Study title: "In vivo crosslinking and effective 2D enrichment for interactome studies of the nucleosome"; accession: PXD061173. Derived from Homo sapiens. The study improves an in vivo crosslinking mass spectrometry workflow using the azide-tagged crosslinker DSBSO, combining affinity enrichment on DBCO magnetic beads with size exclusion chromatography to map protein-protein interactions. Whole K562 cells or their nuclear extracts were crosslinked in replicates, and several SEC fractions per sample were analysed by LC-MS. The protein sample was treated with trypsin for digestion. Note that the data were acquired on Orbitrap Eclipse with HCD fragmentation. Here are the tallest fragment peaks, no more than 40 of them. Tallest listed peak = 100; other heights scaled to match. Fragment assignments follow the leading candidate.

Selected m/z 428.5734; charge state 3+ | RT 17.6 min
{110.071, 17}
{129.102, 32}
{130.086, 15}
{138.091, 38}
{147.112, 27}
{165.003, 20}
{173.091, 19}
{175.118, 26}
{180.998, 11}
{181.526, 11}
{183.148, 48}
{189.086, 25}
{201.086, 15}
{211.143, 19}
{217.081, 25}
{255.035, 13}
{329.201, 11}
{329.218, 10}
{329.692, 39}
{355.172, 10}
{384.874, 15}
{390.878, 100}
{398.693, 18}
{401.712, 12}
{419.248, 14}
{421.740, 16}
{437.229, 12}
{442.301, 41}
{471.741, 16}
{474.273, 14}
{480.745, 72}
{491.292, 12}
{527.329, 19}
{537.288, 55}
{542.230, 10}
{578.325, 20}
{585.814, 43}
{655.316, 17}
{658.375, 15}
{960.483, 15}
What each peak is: y1 +R = 175.12, y4 +SKT = 491.29, y5 +S = 578.33, y7²⁺ +SH = 401.71, y8²⁺ +A = 437.23, y9 +S = 960.48, y9²⁺ = 480.75, y10²⁺ +I = 537.29, y11²⁺ +P = 585.81, y11³⁺ = 390.88, b2 +LP = 211.14, y9-H2O²⁺ = 471.74, a2 = 183.15, immonium H = 110.07
Likeliest peptide: LPISASHSSKTR [99%]
Modifications: none | Molecular formula: C54H94N18O18 | Explained intensity: 48% | Backbone bonds with an ion: 8 of 11 | Taxon: Homo sapiens | Measured neutral mass: 1282.698 Da